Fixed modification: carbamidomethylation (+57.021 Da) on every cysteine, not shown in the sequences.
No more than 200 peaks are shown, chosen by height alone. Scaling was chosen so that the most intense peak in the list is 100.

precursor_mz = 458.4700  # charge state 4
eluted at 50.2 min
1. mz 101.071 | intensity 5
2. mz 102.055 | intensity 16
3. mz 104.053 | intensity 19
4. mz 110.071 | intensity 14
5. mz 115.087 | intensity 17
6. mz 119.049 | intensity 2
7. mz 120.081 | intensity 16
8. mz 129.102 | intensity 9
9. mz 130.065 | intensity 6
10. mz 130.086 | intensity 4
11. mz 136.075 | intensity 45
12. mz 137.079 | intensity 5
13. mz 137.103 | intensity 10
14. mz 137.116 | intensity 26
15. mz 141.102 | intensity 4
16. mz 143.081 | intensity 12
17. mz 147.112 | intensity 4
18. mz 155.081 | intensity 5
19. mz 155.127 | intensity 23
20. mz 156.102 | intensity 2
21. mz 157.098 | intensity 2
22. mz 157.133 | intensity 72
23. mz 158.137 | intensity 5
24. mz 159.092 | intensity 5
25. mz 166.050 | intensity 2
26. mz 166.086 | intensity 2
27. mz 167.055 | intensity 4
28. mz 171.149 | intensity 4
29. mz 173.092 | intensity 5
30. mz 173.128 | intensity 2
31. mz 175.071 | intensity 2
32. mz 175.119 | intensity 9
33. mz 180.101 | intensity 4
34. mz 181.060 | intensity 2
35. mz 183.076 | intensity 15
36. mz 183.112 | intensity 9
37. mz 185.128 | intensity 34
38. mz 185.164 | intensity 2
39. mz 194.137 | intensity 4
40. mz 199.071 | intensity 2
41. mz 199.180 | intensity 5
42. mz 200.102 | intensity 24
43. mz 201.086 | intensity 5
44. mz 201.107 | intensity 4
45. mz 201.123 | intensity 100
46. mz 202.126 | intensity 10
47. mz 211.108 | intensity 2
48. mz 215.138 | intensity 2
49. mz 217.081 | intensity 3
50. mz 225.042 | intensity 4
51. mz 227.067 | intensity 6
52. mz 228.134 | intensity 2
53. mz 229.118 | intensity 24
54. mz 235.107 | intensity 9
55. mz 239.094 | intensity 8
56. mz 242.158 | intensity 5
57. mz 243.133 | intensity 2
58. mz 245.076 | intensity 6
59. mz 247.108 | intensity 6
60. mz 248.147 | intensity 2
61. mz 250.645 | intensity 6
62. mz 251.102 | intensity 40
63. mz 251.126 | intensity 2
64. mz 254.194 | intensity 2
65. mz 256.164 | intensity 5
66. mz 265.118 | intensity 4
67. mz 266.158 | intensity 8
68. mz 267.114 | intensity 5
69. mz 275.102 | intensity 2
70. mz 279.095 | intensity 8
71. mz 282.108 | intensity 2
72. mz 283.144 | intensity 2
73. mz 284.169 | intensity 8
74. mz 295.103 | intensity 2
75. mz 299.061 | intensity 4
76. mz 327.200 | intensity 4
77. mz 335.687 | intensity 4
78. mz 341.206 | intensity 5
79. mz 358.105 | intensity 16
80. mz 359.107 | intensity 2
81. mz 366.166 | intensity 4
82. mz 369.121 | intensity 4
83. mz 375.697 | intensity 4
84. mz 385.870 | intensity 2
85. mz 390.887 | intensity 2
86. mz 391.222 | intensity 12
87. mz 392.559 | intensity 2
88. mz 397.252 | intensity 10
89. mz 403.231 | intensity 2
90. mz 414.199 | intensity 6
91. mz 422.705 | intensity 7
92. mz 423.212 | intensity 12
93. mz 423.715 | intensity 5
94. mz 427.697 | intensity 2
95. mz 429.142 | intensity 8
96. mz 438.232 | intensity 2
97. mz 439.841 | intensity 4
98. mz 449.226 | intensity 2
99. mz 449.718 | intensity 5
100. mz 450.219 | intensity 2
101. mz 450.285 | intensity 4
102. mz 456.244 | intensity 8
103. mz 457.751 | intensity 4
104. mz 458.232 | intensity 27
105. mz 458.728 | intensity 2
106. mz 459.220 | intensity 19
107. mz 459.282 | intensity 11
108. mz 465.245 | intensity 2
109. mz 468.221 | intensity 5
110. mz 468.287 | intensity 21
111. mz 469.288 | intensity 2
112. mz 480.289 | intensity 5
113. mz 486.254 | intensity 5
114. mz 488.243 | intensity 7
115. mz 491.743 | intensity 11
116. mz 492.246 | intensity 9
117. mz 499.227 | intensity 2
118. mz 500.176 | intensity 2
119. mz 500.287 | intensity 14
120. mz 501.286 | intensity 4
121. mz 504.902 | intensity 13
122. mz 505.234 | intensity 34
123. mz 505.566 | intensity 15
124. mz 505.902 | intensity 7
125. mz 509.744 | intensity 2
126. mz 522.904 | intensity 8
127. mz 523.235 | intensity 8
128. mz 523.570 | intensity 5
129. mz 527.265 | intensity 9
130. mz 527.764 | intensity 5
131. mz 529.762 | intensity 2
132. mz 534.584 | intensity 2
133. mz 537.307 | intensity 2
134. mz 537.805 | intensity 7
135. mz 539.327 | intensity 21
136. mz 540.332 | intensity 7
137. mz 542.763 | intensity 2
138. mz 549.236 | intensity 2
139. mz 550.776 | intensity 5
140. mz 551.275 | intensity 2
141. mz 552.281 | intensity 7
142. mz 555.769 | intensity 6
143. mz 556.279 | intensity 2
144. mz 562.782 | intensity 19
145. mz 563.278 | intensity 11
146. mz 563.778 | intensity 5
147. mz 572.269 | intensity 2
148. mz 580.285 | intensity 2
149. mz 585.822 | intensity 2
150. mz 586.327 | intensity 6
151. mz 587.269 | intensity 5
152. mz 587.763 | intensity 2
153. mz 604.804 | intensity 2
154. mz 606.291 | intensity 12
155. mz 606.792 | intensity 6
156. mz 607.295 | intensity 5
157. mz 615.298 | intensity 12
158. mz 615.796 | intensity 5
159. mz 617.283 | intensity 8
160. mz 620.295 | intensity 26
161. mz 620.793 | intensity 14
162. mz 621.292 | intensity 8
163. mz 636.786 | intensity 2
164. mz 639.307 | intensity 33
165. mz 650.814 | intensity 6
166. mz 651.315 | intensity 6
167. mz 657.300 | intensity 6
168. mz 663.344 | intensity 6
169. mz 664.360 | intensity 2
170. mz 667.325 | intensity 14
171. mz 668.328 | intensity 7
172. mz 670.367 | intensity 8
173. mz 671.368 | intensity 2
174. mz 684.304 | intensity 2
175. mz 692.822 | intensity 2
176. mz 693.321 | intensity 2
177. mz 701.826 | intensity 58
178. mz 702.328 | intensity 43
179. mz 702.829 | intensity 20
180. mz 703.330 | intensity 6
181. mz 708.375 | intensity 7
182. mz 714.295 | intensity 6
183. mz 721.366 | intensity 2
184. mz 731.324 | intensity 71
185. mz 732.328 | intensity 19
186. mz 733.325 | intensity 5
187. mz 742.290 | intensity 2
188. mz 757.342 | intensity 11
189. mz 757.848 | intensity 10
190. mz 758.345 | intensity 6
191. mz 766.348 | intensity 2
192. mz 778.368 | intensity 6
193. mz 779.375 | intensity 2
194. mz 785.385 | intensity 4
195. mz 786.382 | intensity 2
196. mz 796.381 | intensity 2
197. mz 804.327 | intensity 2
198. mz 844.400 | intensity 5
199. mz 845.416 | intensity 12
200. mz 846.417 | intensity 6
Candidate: DLAQYDAAHHEEFKR with an M+1 precursor 0.90
Modifications: none; Chemical formula: C80H116N24O26; Calculated mass: 1828.8493 Da; Share of listed intensity explained: 32%; Bond coverage: 11 of 14; Protein's organism: Homo sapiens; Neutral mass: 1829.851 Da (M+1 peak); Residues the ladder does not order: A3-Q4, F13-K14
Annotated peaks: 201.123: a2; 701.826: y11^2+; 136.075: immonium Y; 702.328: y11^2+ M+1; 620.295: y10^2+; 229.118: b2; 702.829: y11^2+ M+2; 562.782: y9^2+; 120.081: immonium F; 102.055: immonium E; 620.793: y10^2+ M+1; 110.071: immonium H; 845.416: y6; 423.212: y6^2+; 563.278: y9^2+ M+1; 491.743: y7^2+; 757.342: y12-NH3^2+; 202.126: a2 M+1; 757.848: y12-NH3^2+ M+1; 175.119: y1; 492.246: y7^2+ M+1; 527.265: y8^2+; 621.292: y10^2+ M+2; 708.375: y5; 846.417: y6 M+1; 758.345: y12-NH3^2+ M+2; 703.330: y11^2+ M+3; 101.071: immonium Q; 423.715: y6^2+ M+1; 137.079: immonium Y M+1; 563.778: y9^2+ M+2; 527.764: y8^2+ M+1; 468.221: y11^3+; 450.285: y3; 572.269: y14^3+; 534.584: y13^3+; 211.108: b2-H2O; 692.822: y11-H2O^2+; 693.321: y11-H2O^2+ M+1

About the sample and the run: The analysed material came from Homo sapiens. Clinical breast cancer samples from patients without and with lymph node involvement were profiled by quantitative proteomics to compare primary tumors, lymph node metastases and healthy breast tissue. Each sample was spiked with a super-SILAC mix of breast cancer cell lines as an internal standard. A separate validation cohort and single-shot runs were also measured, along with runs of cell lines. The enzyme used for digestion was trypsin. Peptide fragmentation: HCD.